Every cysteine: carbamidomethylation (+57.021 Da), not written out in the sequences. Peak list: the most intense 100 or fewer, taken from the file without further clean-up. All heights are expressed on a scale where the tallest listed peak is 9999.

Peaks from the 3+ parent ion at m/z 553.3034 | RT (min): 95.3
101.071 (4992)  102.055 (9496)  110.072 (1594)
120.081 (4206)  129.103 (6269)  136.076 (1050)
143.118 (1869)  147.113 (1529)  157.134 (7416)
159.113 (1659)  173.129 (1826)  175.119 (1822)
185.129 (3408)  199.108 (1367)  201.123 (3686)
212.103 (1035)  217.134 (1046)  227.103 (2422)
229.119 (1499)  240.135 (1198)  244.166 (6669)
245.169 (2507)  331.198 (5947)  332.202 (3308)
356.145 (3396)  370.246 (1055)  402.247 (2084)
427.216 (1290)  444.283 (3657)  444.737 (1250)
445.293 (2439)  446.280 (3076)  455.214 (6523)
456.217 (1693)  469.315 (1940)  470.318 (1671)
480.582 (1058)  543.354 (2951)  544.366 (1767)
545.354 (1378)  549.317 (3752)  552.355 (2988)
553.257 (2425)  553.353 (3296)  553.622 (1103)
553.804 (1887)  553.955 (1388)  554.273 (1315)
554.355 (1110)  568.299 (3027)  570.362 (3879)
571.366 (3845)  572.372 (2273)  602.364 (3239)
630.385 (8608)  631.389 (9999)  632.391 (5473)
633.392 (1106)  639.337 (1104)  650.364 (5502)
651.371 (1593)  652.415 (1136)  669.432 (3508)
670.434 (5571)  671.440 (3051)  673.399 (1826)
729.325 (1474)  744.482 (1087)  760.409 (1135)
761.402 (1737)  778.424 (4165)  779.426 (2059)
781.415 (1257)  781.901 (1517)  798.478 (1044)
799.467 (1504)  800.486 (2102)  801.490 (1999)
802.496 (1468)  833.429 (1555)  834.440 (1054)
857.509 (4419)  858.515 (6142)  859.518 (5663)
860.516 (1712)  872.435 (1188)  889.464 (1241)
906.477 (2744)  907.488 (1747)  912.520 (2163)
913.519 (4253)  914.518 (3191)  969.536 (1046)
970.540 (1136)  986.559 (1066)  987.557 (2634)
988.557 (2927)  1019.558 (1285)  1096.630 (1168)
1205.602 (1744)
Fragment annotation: 175.119 = y1 +R, 402.247 = y3 +NL, 549.317 = y4 +F, 650.364 = y5 +T, 778.424 = y6 +Q, 906.477 = y7 +Q, 1019.558 = y8 +I, 185.129 = b2 +AL, 639.337 = b6, 760.409 = y6-H2O, 761.402 = y6-NH3, 889.464 = y7-NH3, 444.737 = y7-H2O(2+), 157.134 = a2, 101.071 = imm(Q), 102.055 = imm(E), 120.081 = imm(F), 651.371 = y5 iso1, 779.426 = y6 iso1, 907.488 = y7 iso1
Likeliest peptide: ALPEEVIQQTFNLR, 99%
Mods: none
Monoisotopic mass: 1656.8835 Da
Error: +2.9 ppm
Share of listed intensity explained: 23%
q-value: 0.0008
Neutral mass: 1656.888 Da
Cleavage: one end was not made by the enzyme
Stretches of unproven order: A1-L2, P3-V6, N12-L13

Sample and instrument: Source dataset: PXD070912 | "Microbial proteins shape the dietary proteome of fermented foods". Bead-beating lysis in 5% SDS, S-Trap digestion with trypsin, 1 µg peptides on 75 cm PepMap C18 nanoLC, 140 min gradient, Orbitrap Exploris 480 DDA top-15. Conditions of this sample: material: tempeh; extract: SDS lysate, S-Trap tryptic peptides. Protease used: trypsin. For these measurements the instrument was Orbitrap Exploris 480 and fragmentation was done by HCD.